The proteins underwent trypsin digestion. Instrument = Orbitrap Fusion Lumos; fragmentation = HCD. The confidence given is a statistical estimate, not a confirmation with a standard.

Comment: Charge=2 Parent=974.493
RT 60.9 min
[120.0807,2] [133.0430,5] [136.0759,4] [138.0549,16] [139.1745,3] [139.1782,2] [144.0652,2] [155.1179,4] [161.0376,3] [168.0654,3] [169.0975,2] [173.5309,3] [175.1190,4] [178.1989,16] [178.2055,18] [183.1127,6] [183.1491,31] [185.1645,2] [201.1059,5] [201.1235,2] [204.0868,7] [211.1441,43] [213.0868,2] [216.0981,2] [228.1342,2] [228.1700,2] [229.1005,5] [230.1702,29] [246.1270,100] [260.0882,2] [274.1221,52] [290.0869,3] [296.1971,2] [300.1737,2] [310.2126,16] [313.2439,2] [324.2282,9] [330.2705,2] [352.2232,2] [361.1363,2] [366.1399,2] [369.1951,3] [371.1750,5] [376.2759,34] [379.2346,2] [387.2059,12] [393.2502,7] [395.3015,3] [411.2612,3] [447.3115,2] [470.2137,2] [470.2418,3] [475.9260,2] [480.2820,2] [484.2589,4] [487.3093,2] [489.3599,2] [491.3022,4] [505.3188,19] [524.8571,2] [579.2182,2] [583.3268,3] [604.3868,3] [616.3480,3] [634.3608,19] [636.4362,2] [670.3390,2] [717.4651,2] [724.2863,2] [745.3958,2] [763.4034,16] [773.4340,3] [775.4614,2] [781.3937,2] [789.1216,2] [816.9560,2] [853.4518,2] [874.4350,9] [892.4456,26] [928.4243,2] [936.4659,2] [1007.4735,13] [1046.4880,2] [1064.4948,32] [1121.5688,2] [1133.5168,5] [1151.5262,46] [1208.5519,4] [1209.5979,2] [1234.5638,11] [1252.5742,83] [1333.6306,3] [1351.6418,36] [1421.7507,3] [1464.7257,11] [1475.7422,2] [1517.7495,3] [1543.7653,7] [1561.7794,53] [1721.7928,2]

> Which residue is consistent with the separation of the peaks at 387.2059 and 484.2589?
Peak-to-peak difference 97.0530; matches proline (P), residue mass 97.0528.

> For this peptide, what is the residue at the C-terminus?
K, lysine.

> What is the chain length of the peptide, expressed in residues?
The peptide is 15 residues long.

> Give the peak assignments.
376.28 y1 +K(+229.16)
505.32 y2 +E
634.36 y3 +E
763.40 y4 +E
892.45 y5 +E
1007.47 y6 +D
1064.49 y7 +G
1151.53 y8 +S
1252.57 y9 +T
1351.64 y10 +V
1464.73 y11 +L
1561.78 y12 +P
781.39 y12 2+
274.12 b2 +C(+57.02)I
387.21 b3 +L
484.26 b4 +P
487.31 y2-H2O
616.35 y3-H2O
745.40 y4-H2O
874.44 y5-H2O
1046.49 y7-H2O
1133.52 y8-H2O
1234.56 y9-H2O
1333.63 y10-H2O
1543.77 y12-H2O
369.20 b3-H2O
133.04 a1
246.13 a2
183.11 int VT-H2O
183.15 int LP-CO
201.12 int VT
211.14 int LP
260.09 int SGD
310.21 int PLV
324.23 int ILP
361.14 int TSGD
411.26 int PLVT
230.17 whole tag

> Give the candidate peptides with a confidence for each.
  C(+57.02)ILPLVTSGDEEEEK(+229.16)	99%